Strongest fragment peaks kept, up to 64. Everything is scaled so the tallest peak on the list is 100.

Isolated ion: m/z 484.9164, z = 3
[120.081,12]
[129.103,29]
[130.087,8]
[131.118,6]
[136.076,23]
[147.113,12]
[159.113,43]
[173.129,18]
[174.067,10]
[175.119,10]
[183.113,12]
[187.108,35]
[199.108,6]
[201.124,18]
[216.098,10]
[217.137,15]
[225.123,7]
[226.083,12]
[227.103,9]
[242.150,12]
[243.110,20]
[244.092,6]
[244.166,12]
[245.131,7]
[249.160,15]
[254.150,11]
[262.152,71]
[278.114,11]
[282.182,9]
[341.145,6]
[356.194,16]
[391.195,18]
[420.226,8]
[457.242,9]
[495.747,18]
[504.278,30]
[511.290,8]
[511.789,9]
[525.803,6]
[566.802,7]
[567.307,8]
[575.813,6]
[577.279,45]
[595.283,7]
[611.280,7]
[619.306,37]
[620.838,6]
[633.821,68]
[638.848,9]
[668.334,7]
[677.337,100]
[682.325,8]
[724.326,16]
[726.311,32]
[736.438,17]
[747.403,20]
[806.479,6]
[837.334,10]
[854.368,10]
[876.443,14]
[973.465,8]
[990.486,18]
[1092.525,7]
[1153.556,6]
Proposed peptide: VSLYNEKDIESR (confidence 99%)
PTMs: none; Formula: C62H101N17O23; Calculated mass: 1451.7256 Da; Precursor mass error: +1.2 ppm; Backbone bonds with an ion: 11 of 11; Measured neutral mass: 1451.727 Da; Order not fixed by the main ion series: none
Explained peaks:
- 136.08: imm Y
- 159.11: a2
- 173.13: internal-SL-CO
- 175.12: y1
- 183.11: internal-SL-H2O
- 187.11: b2
- 201.12: internal-SL
- 216.10: internal-NE-CO
- 226.08: internal-NE-H2O
- 244.09: internal-NE
- 262.15: y2
- 278.11: internal-YN
- 282.18: b3-H2O
- 391.20: y3
- 495.75: y8^2
- 504.28: y4
- 577.28: y9^2
- 619.31: y5
- 633.82: y10^2
- 668.33: y11-H2O^2
- 677.34: y11^2
- 747.40: y6
- 876.44: y7
- 973.47: y8-NH3
- 990.49: y8
- 1153.56: y9

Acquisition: Sample organism: Homo sapiens. How were the ions fragmented? By HCD.